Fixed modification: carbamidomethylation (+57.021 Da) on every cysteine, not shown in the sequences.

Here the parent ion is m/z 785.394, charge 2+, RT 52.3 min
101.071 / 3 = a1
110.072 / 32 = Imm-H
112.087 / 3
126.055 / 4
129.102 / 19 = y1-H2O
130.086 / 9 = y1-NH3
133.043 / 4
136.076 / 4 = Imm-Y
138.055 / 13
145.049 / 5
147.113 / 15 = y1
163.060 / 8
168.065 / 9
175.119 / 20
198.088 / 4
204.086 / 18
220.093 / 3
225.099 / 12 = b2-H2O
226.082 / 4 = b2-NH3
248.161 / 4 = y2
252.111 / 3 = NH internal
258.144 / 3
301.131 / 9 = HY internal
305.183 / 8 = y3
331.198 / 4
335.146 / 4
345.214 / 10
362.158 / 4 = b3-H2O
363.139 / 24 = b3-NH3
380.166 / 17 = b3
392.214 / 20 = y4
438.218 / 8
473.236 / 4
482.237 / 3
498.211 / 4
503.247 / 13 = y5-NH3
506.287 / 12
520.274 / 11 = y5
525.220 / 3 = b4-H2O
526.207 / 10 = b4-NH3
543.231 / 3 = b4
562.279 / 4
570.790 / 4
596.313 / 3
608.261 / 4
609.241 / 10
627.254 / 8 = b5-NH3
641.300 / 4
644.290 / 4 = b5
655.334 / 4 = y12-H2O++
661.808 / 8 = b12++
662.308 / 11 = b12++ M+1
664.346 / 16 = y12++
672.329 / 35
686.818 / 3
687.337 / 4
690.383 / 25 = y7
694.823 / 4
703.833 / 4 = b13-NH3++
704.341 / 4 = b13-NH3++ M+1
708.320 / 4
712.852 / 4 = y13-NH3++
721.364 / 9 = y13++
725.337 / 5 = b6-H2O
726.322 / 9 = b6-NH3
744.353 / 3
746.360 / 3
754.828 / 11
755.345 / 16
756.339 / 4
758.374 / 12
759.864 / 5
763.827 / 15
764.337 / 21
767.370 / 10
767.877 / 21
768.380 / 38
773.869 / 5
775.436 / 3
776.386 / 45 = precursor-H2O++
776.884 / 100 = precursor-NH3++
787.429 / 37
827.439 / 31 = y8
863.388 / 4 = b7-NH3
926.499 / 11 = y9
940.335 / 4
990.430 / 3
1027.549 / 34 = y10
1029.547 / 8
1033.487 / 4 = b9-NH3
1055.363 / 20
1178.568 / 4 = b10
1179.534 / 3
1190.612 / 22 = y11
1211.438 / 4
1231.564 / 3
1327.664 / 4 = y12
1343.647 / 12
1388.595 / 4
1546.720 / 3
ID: QNHYTVHGLQSGTK - near certain, 99%
Modified residues: none | Intensity explained: 55% | From protein: E3 ubiquitin-protein ligase Midline-1 (MID1, O15344) | Position in protein: 445-458 | Taxon: Homo sapiens | Residues whose order the peaks leave open: G8-L9

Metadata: organism=Homo sapiens. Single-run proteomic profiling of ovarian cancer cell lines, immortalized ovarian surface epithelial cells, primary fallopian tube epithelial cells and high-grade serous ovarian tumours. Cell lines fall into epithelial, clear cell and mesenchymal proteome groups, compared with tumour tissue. Recorded for this sample: material: cell line; strain: A2780CP70. Digested with trypsin. Fragmentation mode: HCD.